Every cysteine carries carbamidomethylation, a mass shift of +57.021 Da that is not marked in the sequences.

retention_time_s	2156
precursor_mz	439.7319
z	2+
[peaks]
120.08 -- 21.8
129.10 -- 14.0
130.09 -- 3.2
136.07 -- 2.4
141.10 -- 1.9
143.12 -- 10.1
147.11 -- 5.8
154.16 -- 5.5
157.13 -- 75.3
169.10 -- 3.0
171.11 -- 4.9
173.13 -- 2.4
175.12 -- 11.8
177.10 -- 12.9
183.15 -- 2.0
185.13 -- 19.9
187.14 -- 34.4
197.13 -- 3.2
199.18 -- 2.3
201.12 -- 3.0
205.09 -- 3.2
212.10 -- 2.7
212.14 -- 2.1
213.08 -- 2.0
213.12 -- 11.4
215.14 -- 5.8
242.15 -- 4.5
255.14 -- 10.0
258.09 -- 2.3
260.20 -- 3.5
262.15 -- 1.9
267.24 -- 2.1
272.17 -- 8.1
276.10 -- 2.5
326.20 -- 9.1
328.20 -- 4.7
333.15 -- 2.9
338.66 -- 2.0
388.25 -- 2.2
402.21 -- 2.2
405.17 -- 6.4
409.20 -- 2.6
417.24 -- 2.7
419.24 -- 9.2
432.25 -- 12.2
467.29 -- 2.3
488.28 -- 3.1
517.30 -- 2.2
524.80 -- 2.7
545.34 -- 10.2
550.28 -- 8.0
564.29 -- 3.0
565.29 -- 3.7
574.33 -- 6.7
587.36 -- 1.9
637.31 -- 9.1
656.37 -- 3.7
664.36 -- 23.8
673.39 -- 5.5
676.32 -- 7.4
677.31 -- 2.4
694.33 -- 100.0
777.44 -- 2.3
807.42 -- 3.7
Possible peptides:
1) ALGSMFPR [firm]
Modifications: none
Elemental formula: C39H63N11O10S
Calculated monoisotopic mass: 877.4480 Da
Matched intensity: 56%
Protein match: COP9 signalosome complex subunit 3 (csn-3, Q9N425)
Taxon: Caenorhabditis elegans
Neutral mass: 877.449 Da
Order not shown by the fragments: none
Annotation: 175.12: y1 | 272.17: y2 | 419.24: y3 | 550.28: y4 | 637.31: y5 | 694.33: y6 | 807.42: y7 | 185.13: b2 | 242.15: b3 | 255.14: y2-17 | 402.21: y3-17 | 676.32: y6-18 | 338.66: y6-18(2+) | 157.13: a2 | 143.12: int LG-28 | 171.11: int LG | 258.09: int GSM-18 | 276.10: int GSM | 120.08: immonium F

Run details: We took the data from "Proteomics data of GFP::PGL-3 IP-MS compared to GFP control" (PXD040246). The specimen is from Caenorhabditis elegans. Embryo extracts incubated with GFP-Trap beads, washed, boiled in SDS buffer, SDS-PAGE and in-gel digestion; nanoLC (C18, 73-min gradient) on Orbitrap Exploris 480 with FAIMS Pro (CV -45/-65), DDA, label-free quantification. Conditions of this sample: material: embryos; treatment: heat stress (26 °C); extract: GFP-Trap immunoprecipitation. The digestion used trypsin. Setup: Orbitrap Exploris 480, HCD.